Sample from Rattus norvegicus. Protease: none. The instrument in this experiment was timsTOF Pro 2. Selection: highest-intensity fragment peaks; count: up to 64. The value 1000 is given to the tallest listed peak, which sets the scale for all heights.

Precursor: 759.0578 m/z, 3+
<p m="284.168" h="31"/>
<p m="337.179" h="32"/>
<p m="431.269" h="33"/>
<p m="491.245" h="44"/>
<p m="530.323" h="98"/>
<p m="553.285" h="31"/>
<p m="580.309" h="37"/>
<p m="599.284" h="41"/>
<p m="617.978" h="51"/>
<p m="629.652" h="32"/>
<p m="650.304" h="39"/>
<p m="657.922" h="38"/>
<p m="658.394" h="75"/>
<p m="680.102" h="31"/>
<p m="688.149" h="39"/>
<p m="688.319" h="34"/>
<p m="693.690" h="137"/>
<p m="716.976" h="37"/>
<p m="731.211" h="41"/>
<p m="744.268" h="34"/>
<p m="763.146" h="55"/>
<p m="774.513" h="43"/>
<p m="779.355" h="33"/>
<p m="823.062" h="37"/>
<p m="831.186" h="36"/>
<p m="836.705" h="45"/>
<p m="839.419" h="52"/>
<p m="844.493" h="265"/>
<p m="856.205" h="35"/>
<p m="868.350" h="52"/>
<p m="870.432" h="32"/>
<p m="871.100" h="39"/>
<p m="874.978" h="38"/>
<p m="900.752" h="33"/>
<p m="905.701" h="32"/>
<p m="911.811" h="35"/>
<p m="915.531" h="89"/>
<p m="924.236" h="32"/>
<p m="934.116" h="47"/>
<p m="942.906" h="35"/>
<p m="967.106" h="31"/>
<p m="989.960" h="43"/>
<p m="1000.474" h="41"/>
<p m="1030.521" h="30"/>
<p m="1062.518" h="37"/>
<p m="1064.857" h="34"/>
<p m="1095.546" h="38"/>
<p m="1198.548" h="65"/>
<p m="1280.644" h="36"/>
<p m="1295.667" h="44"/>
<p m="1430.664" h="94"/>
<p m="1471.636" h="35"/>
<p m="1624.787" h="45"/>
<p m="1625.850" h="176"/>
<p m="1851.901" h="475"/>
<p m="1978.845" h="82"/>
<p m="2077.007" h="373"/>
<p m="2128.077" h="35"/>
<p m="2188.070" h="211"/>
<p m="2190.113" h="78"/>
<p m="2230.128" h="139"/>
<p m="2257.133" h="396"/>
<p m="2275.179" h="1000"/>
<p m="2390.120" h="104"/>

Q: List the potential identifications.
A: PTPKPEPSFSEYASVQVQRK
Assignment confidence: 0.99

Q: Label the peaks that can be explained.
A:
431.269,y3
491.245,b9^2
530.323,y4
599.284,b11^2
658.394,y5
844.493,y7
915.531,y8
1030.521,y18-17^2
1625.850,y14
1851.901,y16
2077.007,y18

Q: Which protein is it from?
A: Tyrosine-protein phosphatase non-receptor type substrate 1 (Sirpa, P97710), residues 490 to 509; the same sequence is also encoded elsewhere (other genes: 1).

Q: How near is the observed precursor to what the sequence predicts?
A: The error is -5.7 ppm relative to the theoretical m/z of 759.0621.

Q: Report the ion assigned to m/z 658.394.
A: Peak at m/z 658.394, assigned y5: the last 5 residues (QVQRK), charge 1+.

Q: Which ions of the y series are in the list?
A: y3, y4, y5, y7, y8, y14, y16 and y18.